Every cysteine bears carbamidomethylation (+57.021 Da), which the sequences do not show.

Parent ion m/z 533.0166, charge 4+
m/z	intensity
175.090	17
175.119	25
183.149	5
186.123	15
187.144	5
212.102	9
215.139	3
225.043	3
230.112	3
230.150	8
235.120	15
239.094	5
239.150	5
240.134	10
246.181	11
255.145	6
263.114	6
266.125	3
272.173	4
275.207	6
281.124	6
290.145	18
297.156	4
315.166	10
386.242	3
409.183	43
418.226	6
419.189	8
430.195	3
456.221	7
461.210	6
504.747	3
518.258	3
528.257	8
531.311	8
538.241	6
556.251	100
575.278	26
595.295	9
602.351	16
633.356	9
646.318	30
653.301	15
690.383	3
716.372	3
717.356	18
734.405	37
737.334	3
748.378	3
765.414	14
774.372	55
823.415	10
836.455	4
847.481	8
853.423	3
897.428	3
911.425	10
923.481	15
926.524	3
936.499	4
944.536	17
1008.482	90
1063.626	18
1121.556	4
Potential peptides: {"AMGKEDFTKIPHGAAGVEDR": "confident, 99%"}
PTMs: none
Calculated mass: 2128.0371 Da
Precursor mass error: +0.1 ppm
Cleavages seen: 11 of 19
Stretches of unproven order: A1-K9
Assigned peaks: 1008.48 is b9, 774.37 is y8, 646.32 is y6, 575.28 is y5, 175.12 is y1, 717.36 is y7, 290.15 is y2, 175.09 is a2, 315.17 is int(GKE), 911.43 is y9, 419.19 is y3, 456.22 is y9++, 297.16 is int(GKE-H2O), 1121.56 is b10, 518.26 is y4, 504.75 is b9++, 266.13 is int(HGA), 430.20 is int(GKED)

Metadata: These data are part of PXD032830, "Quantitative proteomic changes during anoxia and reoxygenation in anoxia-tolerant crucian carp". The study asks how the proteome of the anoxia-tolerant crucian carp responds to anoxia and reoxygenation. Brain, heart and liver from fish kept in normoxia, five days of anoxia, or five days of anoxia plus one day of reoxygenation (six fish per group) were analysed by label-free proteomics. Experimental condition: organism: Carassius carassius. Peptides were produced with trypsin as the protease. The mass spectrometer was Q Exactive.